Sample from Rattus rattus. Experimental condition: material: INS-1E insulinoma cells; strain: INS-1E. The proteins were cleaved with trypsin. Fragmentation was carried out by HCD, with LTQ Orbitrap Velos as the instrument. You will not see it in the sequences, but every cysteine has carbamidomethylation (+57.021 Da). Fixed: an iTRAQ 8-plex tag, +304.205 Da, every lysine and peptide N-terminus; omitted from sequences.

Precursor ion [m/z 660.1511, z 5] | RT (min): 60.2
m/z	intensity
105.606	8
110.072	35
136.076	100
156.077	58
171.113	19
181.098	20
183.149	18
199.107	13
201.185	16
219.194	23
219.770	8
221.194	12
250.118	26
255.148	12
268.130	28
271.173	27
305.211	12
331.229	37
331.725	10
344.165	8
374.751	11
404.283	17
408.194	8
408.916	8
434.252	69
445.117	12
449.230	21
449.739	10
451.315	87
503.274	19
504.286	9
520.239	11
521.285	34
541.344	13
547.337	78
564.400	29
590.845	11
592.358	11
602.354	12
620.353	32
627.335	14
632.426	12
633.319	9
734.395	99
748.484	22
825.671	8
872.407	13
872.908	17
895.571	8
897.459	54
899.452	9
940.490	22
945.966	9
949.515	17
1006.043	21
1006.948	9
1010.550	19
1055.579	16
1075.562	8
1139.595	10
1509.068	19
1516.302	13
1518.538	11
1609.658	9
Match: ESVNYLESQQNM[+15.9949]FLIPTSFSPLK
Estimated probability: 0.99
Modifications: oxidation on M12; Elemental formula: C135[13C]14H234N34[15N]2O45S; Matched intensity: 51%; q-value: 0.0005; Neutral mass: 3295.719 Da
Fragment assignments:
imm. Y	136.076
internal-PT-CO	171.113
internal-PT-H2O	181.098
internal-PT	199.107
intact tag	305.211
y3²⁺	331.229
y3²⁺ isotope	331.725
internal-M[+15.9949]FL	408.194
b1	434.252
y1	451.315
b2-H2O	503.274
b2-H2O isotope	504.286
internal-NYLE	520.239
b2	521.285
y2	564.400
y8²⁺	590.845
a3	592.358
b3	620.353
b4	734.395
y4	748.484
b5	897.459
b6	1010.550
b7	1139.595